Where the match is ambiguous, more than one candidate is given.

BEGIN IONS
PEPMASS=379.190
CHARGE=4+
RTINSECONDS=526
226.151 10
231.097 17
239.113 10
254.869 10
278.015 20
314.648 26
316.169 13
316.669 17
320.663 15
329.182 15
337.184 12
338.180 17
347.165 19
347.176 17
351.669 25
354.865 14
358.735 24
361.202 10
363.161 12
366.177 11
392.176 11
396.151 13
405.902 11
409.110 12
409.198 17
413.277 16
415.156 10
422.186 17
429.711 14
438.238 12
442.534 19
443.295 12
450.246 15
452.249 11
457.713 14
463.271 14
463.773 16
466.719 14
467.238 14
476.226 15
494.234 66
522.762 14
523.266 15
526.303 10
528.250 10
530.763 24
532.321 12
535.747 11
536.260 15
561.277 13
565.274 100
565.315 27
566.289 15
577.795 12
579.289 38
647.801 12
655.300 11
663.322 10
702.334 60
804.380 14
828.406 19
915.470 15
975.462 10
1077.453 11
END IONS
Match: IDQPKETHAFGRD [firm]
Mods: none
Elemental formula: C65H100N20O22
Monoisotopic mass: 1512.7321 Da
Bonds covered: 7 of 12
Order not shown by the fragments: I1-Q3, E6-T7, G11-D13
Matched peaks: 347.165: y_3 | 494.234: y_4 | 565.274: y_5 | 702.334: y_6 | 351.669: y_6^2 | 466.719: y_8^2 | 530.763: y_9^2 | 579.289: y_10^2 | 476.226: y_4-18 | 239.113: y_4-17^2 | 457.713: y_8-18^2 | 347.176: b_6-18^2 | 329.182: a_3

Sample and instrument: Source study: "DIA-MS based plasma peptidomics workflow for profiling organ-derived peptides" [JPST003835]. The material is from Mus musculus. The study builds a DIA-MS peptidomics workflow for mouse plasma, using organ-derived peptides to make empirical spectral libraries. Peptide extracts from plasma and eleven organs were acquired by DDA and DIA, used to build libraries, and then applied to plasma DIA data. Recorded for this sample: material: kidney; extract: endogenous peptide extract. Was there a digestion step? No, the peptides were measured without protease treatment. Acquisition was done on timsTOF HT.